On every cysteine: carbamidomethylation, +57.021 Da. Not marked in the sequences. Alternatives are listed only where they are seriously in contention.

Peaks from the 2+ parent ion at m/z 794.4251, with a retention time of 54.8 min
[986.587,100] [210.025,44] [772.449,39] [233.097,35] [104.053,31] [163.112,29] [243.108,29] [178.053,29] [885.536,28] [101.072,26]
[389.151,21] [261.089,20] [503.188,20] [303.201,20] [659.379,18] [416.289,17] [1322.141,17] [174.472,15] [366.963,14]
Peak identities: 303.201 y3, 416.289 y4, 659.379 y6, 772.449 y7, 885.536 y8, 986.587 y9, 261.089 b2, 389.151 b3, 503.188 b4, 233.097 a2, 243.108 int. QN, 101.072 imm. Q, 104.053 imm. M
Plausible peptides: {"MEQNVTILNELGVK": "99%"}
Chemical formula: C68H118N18O23S
Mass error: +1.2 ppm
Explained intensity: 73%
Bonds covered: 9 of 13
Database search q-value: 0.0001
Measured neutral mass: 1586.836 Da

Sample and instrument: Digestion of the proteins employed trypsin. For these measurements the instrument was Q Exactive and fragmentation was done by HCD.